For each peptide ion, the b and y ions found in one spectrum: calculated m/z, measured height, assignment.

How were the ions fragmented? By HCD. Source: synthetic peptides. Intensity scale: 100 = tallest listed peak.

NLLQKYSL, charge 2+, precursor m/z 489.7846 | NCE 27
132.102=15.00 (y1); 219.134=18.01 (y2);
228.134=68.02 (b2); 341.218=30.00 (b3);
376.221=9.00 (y6++); 382.197=4.00 (y3);
424.237=2.00 (b7++); 432.763=5.00 (y7++);
469.277=4.00 (b4); 510.292=40.99 (y4);
597.372=3.00 (b5); 638.351=54.98 (y5);
751.435=100.00 (y6); 760.435=10.00 (b6);
847.467=8.00 (b7); 864.519=3.00 (y7)

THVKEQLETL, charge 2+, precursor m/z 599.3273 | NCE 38
132.102=22.00 (y1); 233.150=40.99 (y2);
239.114=100.00 (b2); 298.164=3.00 (b5++);
338.182=48.00 (b3); 362.192=5.00 (y3);
418.735=7.00 (b7++); 466.277=5.00 (b4);
483.256=5.00 (b8++); 595.320=10.00 (b5);
723.378=21.00 (b6); 836.462=8.00 (b7);
860.472=4.00 (y7); 959.541=4.00 (y8);
965.505=7.00 (b8)

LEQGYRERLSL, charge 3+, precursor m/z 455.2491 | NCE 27
243.134=9.00 (b2); 497.277=14.00 (y8++);
561.307=99.02 (y9++); 616.823=12.00 (b10++);
625.828=100.00 (y10++)

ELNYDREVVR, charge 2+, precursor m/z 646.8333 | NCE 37
175.119=100.00 (y1); 243.134=18.01 (b2);
274.187=12.00 (y2); 329.703=87.01 (y5++);
357.177=7.00 (b3); 373.256=24.00 (y3);
387.217=2.00 (y6++); 468.749=6.00 (y7++);
502.298=20.00 (y4); 520.240=1.00 (b4);
525.770=8.00 (y8++); 582.312=50.98 (y9++);
635.267=3.00 (b5); 658.399=6.00 (y5);
791.368=5.00 (b6); 920.411=20.00 (b7);
1019.479=18.01 (b8); 1050.533=1.00 (y8);
1118.548=16.00 (b9)

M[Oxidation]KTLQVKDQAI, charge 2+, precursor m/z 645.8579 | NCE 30
132.102=47.07 (y1); 203.139=29.42 (y2);
276.138=100.00 (b2); 377.185=64.70 (b3);
480.763=47.07 (b8++); 490.269=23.54 (b4);
544.792=47.07 (b9++); 572.340=23.54 (y10++);
574.320=82.37 (y5); 580.311=76.46 (b10++);
618.328=29.42 (b5); 673.388=41.19 (y6);
717.396=47.07 (b6); 801.446=41.19 (y7);
914.531=41.19 (y8); 960.518=29.42 (b8);
1015.578=70.61 (y9)

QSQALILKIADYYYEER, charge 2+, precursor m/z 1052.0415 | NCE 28
175.119=16.66 (y1); 304.162=33.33 (y2);
415.194=33.33 (b4); 528.278=50.00 (b5);
641.362=50.00 (b6); 754.446=16.66 (b7);
922.394=100.00 (y6); 988.012=16.66 (y16++);
995.625=50.00 (b9); 1037.421=33.33 (y7);
1108.458=83.35 (y8); 1181.689=33.33 (b11);
1221.542=100.00 (y9); 1349.637=83.35 (y10);
1462.721=66.65 (y11); 1575.805=33.33 (y12)

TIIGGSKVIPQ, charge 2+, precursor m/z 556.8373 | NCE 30
147.076=18.99 (y1); 215.139=50.98 (b2);
244.129=100.00 (y2); 328.223=4.00 (b3);
357.213=4.00 (y3); 385.245=1.00 (b4);
449.771=3.00 (y9++); 529.298=4.00 (b6);
657.393=3.00 (b7); 728.430=6.00 (y7);
756.461=13.00 (b8); 785.452=24.00 (y8);
869.545=29.00 (b9); 898.536=28.00 (y9)

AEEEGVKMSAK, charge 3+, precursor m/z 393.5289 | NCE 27
147.113=28.76 (y1); 201.087=42.46 (b2);
218.150=8.22 (y2); 282.662=5.48 (y5++);
305.182=16.44 (y3); 330.130=2.74 (b3);
332.197=2.74 (y6++); 360.707=32.89 (y7++);
425.229=27.39 (y8++); 436.222=28.76 (y4);
489.750=100.00 (y9++); 554.271=89.06 (y10++);
564.317=43.85 (y5); 663.386=5.48 (y6);
720.407=41.09 (y7); 743.357=2.74 (b7);
849.450=17.81 (y8); 961.430=2.74 (b9)

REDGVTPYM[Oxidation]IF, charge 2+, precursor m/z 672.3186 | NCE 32
166.086=12.00 (y1); 279.170=18.99 (y2);
286.151=2.00 (b2); 329.661=3.00 (b6++);
378.188=10.00 (b7++); 401.178=13.00 (b3);
426.206=5.00 (y3); 458.199=4.00 (b4);
459.719=6.00 (b8++); 533.237=7.00 (b9++);
557.268=22.00 (b5); 658.315=100.00 (b6);
686.322=8.00 (y5); 787.370=3.00 (y6);
918.432=49.00 (b8); 1065.467=47.00 (b9);
1178.551=2.00 (b10)

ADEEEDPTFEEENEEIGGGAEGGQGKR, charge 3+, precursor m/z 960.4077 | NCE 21
187.071=12.50 (b2); 316.114=15.00 (b3);
445.157=18.75 (b4); 487.244=8.75 (y11++);
543.786=3.75 (y12++); 574.199=17.50 (b5);
602.337=1.25 (y6); 608.307=2.50 (y13++);
689.226=35.01 (b6); 729.850=2.50 (y15++);
794.372=2.50 (y16++); 858.893=10.00 (y17++);
887.326=2.50 (b8); 923.414=18.75 (y18++);
973.481=3.75 (y11); 996.948=10.00 (y19++);
1034.395=3.75 (b9); 1047.472=6.25 (y20++);
1095.999=100.00 (y21++); 1153.512=46.24 (y22++);
1218.033=28.76 (y23++); 1282.555=12.50 (y24++);
1347.076=2.50 (y25++)

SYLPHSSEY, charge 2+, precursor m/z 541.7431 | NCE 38
182.081=73.00 (y1); 251.103=100.00 (b2);
311.124=3.00 (y2); 364.187=4.00 (b3);
398.156=1.00 (y3); 485.188=4.00 (y4);
598.298=4.00 (b5); 622.247=62.99 (y5);
685.330=3.00 (b6); 719.299=62.01 (y6);
772.362=2.00 (b7); 832.384=18.99 (y7);
901.405=2.00 (b8)